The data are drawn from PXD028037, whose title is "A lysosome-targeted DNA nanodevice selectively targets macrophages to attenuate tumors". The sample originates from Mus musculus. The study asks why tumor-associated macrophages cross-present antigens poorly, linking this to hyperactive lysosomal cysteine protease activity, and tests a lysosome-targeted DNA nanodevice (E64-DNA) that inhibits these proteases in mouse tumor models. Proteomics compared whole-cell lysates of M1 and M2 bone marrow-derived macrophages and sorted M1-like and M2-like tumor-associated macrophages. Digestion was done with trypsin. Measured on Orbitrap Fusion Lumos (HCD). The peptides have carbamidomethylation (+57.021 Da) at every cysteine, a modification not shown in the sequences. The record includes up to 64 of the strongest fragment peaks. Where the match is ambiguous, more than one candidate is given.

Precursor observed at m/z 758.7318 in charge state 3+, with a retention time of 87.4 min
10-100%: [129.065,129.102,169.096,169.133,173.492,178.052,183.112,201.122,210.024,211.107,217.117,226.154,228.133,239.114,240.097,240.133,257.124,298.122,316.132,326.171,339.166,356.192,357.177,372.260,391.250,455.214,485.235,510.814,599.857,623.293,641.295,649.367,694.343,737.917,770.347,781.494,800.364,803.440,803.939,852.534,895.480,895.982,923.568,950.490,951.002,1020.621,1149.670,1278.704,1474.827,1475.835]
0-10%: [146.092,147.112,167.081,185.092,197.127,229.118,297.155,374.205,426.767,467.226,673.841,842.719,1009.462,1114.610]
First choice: EVQQPSMPVEEPAAPAQLPKK [0.99]
Monoisotopic mass: 2273.1726 Da | Cleavages seen: 13 of 20 | From protein: Hematopoietic lineage cell-specific protein (Hcls1, P49710)
Peak identities:
1020.62 → y(10)
895.98 → y(17)(2+) isotope
781.49 → y(7)
895.48 → y(17)(2+)
339.17 → b(3)-H2O
737.92 → y(14)(2+)
257.12 → QQ internal
372.26 → y(3)
510.81 → y(10)(2+)
201.12 → a(2)
455.21 → PVEE internal
951.00 → y(18)-NH3(2+)
326.17 → PVE internal
211.11 → b(2)-H2O
129.10 → y(1)-H2O
852.53 → y(8)
357.18 → b(3)
169.10 → PA internal
803.94 → y(15)(2+) isotope
800.36 → b(7)
923.57 → y(9)
1149.67 → y(11)
226.15 → PK internal
240.13 → PAA internal
803.44 → y(15)(2+)
169.13 → PV-CO internal
1475.84 → y(14) isotope
1474.83 → y(14)
356.19 → VQQ internal
1278.70 → y(12)
485.24 → b(4)
391.25 → y(7)(2+)
298.12 → PSM-H2O internal
316.13 → PSM internal
228.13 → VQ internal
641.30 → PSMPVE internal
467.23 → b(4)-H2O
197.13 → PV internal
185.09 → PS internal
229.12 → b(2)
297.16 → PAQ internal
147.11 → y(1)
426.77 → y(8)(2+)
167.08 → PS-H2O internal